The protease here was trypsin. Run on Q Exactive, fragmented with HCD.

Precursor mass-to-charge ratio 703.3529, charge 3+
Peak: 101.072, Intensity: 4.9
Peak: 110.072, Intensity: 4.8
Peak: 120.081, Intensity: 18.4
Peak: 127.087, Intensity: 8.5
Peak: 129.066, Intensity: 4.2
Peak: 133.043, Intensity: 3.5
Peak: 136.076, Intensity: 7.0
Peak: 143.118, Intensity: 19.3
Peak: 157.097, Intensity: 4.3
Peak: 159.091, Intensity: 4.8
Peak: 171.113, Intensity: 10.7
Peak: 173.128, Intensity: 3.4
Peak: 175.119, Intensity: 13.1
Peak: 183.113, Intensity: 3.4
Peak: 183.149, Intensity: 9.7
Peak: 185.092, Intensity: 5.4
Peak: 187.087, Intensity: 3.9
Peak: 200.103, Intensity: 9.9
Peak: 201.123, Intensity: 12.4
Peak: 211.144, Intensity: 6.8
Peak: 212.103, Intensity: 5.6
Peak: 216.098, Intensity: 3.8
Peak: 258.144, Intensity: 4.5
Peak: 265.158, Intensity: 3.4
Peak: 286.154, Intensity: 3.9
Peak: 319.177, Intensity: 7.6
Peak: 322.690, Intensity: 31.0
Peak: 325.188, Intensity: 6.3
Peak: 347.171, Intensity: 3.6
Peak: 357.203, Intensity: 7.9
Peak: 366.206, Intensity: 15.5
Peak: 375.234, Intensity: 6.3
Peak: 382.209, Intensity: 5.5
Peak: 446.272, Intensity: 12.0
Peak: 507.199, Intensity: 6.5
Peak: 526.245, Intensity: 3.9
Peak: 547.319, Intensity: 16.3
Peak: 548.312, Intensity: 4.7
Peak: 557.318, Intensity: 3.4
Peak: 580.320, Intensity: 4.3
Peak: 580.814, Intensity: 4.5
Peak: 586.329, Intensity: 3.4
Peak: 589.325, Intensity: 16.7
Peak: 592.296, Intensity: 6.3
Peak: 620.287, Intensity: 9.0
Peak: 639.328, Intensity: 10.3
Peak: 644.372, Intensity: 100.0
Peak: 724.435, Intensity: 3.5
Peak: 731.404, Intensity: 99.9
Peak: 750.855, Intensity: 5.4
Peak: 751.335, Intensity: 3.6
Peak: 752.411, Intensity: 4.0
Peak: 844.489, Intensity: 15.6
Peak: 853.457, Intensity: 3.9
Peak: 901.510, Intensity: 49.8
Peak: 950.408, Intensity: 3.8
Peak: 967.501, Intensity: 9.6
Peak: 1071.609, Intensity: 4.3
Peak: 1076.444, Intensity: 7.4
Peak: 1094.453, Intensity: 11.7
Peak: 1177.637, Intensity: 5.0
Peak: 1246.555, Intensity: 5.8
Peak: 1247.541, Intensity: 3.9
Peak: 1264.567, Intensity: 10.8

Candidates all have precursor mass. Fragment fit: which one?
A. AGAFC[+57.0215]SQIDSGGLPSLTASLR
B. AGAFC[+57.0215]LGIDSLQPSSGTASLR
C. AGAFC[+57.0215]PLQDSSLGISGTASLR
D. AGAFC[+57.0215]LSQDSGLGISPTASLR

D, which is AGAFC[+57.0215]LSQDSGLGISPTASLR.

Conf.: secure, 99%
What each peak is:
* 644.372 = y(6)
* 731.404 = y(7)
* 901.510 = y(9)
* 322.690 = y(6)++
* 143.118 = int(GL-CO)
* 120.081 = immonium F
* 547.319 = y(5)
* 844.489 = y(8)
* 366.206 = y(7)++
* 175.119 = y(1)
* 201.123 = int(LS)
* 446.272 = y(4)
* 1094.453 = b(11)
* 1264.567 = b(13)
* 171.113 = int(GL)
* 200.103 = b(3)
* 620.287 = b(6)
* 357.203 = y(7)-H2O++
* 319.177 = a(4)
* 1076.444 = b(11)-H2O
* 507.199 = b(5)
* 375.234 = y(3)
* 1246.555 = b(13)-H2O
* 185.092 = int(SP)
* 101.072 = a(2)
* 258.144 = int(SGL)
* 157.097 = int(SP-CO)
* 1071.609 = y(11)
* 129.066 = b(2)
* 1247.541 = b(13)-NH3
* 950.408 = b(9)
* 216.098 = int(SQ)
* 347.171 = b(4)
* 133.043 = immonium C(cam)
* 173.128 = int(LS-CO)
* 265.158 = y(5)-H2O++
* 183.113 = int(LS-H2O)